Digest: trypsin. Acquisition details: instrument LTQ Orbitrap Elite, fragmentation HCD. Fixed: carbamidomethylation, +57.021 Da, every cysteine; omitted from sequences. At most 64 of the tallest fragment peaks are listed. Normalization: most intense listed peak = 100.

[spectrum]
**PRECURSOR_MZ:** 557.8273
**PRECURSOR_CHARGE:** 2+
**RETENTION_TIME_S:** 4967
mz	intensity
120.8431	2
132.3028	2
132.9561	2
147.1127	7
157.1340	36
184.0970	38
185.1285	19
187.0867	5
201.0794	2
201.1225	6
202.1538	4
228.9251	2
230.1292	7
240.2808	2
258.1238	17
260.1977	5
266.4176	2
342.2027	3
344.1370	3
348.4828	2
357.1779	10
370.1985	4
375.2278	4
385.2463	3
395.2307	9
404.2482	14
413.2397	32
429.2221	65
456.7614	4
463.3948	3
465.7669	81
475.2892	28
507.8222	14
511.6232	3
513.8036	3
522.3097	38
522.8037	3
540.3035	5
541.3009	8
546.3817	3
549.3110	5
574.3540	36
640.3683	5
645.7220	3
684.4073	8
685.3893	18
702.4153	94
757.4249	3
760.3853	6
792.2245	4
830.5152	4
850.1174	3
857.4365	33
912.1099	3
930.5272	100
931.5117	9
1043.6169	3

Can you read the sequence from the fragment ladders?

Precursor m/z = 557.8273, charge = 2+, neutral mass = 1113.640 Da.

y series, C-terminal end first, starting from the mass of water plus a proton (19.018):
y1 147.1127: +128.0949 = K
y2 260.1977: +113.0850 = L/I
y4 404.2482: +144.0505 = a gap consistent with G + S
y5 475.2892: +71.0410 = A
y6 574.3540: +99.0648 = V
y7 702.4153: +128.0613 = Q
y(n) 930.5272: +228.1119 = a gap consistent with D + L/I, or E + V, or M + P
y(n) 1043.6169: +113.0897 = L/I
What remains between the final y ion and the whole peptide (MH+)? 71.03 = A

b series, N-terminal residue first, counted from a proton (1.007):
b2 185.1285: +184.1212 = a gap consistent with A + L/I
b(n) 413.2397: +228.1112 = a gap consistent with D + L/I, or E + V, or M + P
b(n) 541.3009: +128.0612 = Q
b(n) 640.3683: +99.0674 = V

Combined: AL[228.1112]QVA[144.0505]LK. These steps give only the mass of each gap. Leu and Ile weigh the same, so both are written L.

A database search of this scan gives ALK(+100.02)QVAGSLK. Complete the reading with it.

The gap of 228.1112 is K(+100.02), calculated 228.111.
The gap of 144.0505 is GS, calculated 144.053.
The whole peptide comes to 1113.639 Da, against 1113.640 measured.

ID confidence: firm
Peak annotations: y8 (930.5272), y7 (702.4153), y8²⁺ (465.7669), y9²⁺ (522.3097), a2 (157.1340), y6 (574.3540), b3 (413.2397), y5 (475.2892), b2 (185.1285), y7-NH3 (685.3893), y4 (404.2482), internal K(+100.02)Q (357.1779), b3-H2O (395.2307), b4 (541.3009), y7-H2O (684.4073), y1 (147.1127), internal SL (201.1225), b5 (640.3683), y2 (260.1977), prec-NH3²⁺ (549.3110), y8-H2O²⁺ (456.7614), internal LK(+100.02) (342.2027), y9 (1043.6169), a3 (385.2463)